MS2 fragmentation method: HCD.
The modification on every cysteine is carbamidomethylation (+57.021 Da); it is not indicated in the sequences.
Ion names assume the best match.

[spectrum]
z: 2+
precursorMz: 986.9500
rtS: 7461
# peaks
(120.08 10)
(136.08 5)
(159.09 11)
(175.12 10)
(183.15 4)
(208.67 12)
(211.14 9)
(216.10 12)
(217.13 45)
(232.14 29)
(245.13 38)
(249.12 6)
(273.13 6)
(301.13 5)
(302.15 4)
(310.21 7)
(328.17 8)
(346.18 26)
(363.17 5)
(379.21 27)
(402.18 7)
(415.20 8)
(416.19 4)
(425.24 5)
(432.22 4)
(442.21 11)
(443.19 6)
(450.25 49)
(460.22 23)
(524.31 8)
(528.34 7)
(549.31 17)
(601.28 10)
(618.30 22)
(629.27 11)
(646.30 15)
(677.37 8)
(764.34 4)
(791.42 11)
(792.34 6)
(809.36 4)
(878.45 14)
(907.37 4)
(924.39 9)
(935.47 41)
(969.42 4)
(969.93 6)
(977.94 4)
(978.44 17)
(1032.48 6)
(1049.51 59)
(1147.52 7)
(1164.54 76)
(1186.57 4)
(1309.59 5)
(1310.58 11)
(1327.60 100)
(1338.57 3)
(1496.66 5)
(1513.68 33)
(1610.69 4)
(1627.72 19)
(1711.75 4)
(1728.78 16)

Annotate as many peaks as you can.
y1 +R 175.12; y2 +G 232.14; y3 +F 379.21; y4 +A 450.25; y5 +V 549.31; y6 +Q 677.37; y7 +N 791.42; y8 +S 878.45; y9 +G 935.47; y10 +N 1049.51; y11 +D 1164.54; y12 +Y 1327.60; y13 +W 1513.68; y14 +N 1627.72; y15 +T 1728.78; b2 +PF 245.13; b3 +T 346.18; b4 +N 460.22; b5 +W 646.30; b6 +Y 809.36; b7 +D 924.39; y10-NH3 1032.48; y11-NH3 1147.52; y12-H2O 1309.59; y12-NH3 1310.58; y13-NH3 1496.66; y14-NH3 1610.69; y15-NH3 1711.75; b3-H2O 328.17; b4-H2O 442.21; b4-NH3 443.19; b5-NH3 629.27; b6-NH3 792.34; b7-NH3 907.37; a2 217.13; a4 432.22; a5 618.30; p-H2O²⁺ 977.94; p-NH3²⁺ 978.44; internal TN 216.10; internal FT 249.12; internal NW-CO 273.13; internal NW 301.13; internal FTN 363.17; internal TNW 402.18; imm. F 120.08; imm. Y 136.08; imm. W 159.09

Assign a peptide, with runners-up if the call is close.
PFTNWYDNGSNQVAFGR
Reliability: very high, 99%

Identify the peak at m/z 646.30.
The ion at m/z 646.30 is b5, corresponding to the first 5 residues (PFTNW), charge 1+.

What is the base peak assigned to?
The signal at m/z 1327.60 is annotated y12: the last 12 residues (YDNGSNQVAFGR), charge 1+.

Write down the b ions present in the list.
b2, b3, b4, b5, b6 and b7.